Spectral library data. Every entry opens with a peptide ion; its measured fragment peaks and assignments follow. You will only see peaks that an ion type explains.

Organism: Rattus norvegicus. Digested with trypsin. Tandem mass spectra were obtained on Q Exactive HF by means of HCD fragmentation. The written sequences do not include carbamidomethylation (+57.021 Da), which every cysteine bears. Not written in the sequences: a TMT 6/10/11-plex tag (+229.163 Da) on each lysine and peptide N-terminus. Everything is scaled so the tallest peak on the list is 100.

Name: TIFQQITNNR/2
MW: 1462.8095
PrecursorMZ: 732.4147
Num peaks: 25
101.07 9 imm(Q)
112.09 8 imm(R-NH3)
120.08 16 imm(F)
158.09 6 y1-NH3
175.12 35 y1
230.17 100 cleaved tag
272.14 8 y2-NH3
303.22 12 a1
331.22 34 b1
416.31 7 a2
444.31 24 b2
504.25 8 y4
591.37 17 b3
719.43 17 b4
723.41 20 precursor-H2O 2+
723.90 30 precursor-NH3 2+
728.38 96 y6-NH3
745.40 9 y6
847.49 31 b5
873.45 12 y7
960.57 13 b6
1020.53 34 y8
1061.61 7 b7
1133.61 21 y9
1289.68 15 b9
Confidence in the match: very high, 99%

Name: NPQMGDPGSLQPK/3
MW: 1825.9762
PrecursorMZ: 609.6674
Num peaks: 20
101.07 5 imm(Q)
104.05 4 imm(M)
224.10 15 int. PGS-H2O
230.17 49 cleaved tag
237.17 9 y2 2+
242.12 9 int. PGS
304.10 3 int. MGD
344.22 13 b1
376.28 40 y1
473.33 100 y2
478.29 3 y7 2+
483.26 6 int. PGSLQ
529.21 3 int. PQMGD
569.33 12 b3
583.38 5 y3-H2O
584.36 11 y3-NH3
714.47 3 y4
757.39 5 b5
872.42 47 b6
1095.51 7 b9-H2O
Confidence in the match: very high, 99%

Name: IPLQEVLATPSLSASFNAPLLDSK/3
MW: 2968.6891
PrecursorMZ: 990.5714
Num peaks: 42
120.08 7 imm(F)
167.08 5 int. PS-H2O
169.10 3 int. AP
183.15 7 int. PL-CO
185.09 5 int. PS
211.14 8 int. PL
230.17 15 cleaved tag
280.17 7 int. PSL-H2O
298.18 4 int. PSL
315.26 3 a1
339.21 4 int. PLQ
343.26 15 b1
349.15 3 int. SFN
376.28 19 y1
385.21 5 int. PSLS
420.19 4 int. ASFN
439.26 4 int. PLLD
451.28 14 y6 2+
463.31 32 y2
468.25 4 int. PLQE
553.39 4 b3
567.32 4 int. PLQEV
578.34 20 y3
681.45 5 b4
691.43 15 y4
804.51 4 y5
810.49 26 b5
901.56 100 y6
909.57 28 b6
972.60 21 y7
1022.65 24 b7
1086.64 23 y8
1093.69 37 b8
1176.71 7 b9-H2O
1194.73 50 b9
1233.71 12 y9
1320.74 16 y10
1391.77 6 y11
1478.82 7 y12
1491.90 3 b12
1758.95 3 y15-NH3
1775.99 9 y15
Confidence in the match: very high, 99%